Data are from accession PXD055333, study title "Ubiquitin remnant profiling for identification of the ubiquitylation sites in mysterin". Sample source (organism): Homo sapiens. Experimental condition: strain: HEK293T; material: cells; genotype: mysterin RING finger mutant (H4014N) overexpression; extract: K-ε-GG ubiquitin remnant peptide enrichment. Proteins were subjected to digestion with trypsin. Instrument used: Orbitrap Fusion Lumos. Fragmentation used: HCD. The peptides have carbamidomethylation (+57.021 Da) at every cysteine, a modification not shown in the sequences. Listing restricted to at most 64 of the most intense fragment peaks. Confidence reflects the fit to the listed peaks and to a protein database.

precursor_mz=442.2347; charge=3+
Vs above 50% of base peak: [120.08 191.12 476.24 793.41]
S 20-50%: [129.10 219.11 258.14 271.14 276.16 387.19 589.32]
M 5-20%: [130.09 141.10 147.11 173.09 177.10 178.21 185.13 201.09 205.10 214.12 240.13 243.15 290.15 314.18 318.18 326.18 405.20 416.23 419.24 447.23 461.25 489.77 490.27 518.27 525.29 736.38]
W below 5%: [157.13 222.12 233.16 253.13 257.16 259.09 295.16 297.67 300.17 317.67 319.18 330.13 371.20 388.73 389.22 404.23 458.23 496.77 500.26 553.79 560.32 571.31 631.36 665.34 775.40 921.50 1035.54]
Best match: AFAK(gg)GFLAEEK
Chance of being right: 0.99
Other possibilities: none
Molecular formula: C61H93N15O18; Theoretical neutral mass: 1323.6823 Da; Error: -0.0 ppm; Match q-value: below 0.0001; Precursor neutral mass: 1323.682 Da; Residues whose order the peaks leave open: A1-F2, G5-F6
Fragment ions: 120.08: imm. F | 129.10: y1-H2O+ | 130.09: y1-NH3+ | 147.11: y1+ | 157.13: int(LA-CO) | 173.09: int(AE-CO) | 177.10: int(GF-CO) | 185.13: int(LA) | 191.12: a2+ | 201.09: int(AE) | 205.10: int(GF) | 219.11: b2+ | 258.14: y2-H2O+ | 259.09: int(EE) | 276.16: y2+ | 290.15: b3+ | 300.17: int(K(gg)G) | 318.18: int(GFL) | 330.13: int(AEE) | 371.20: int(AK(gg)G) | 387.19: y3-H2O+ | 389.22: int(GFLA) | 405.20: y3+ | 416.23: b7-H2O++ | 447.23: int(K(gg)GF) | 458.23: y4-H2O+ | 461.25: int(FAK(gg)) | 476.24: y4+ | 518.27: y8++ | 553.79: y9++ | 560.32: int(K(gg)GFL) | 571.31: b5-H2O+ | 736.38: b6+ | 775.40: y7-H2O+ | 793.41: y7+ | 1035.54: y8+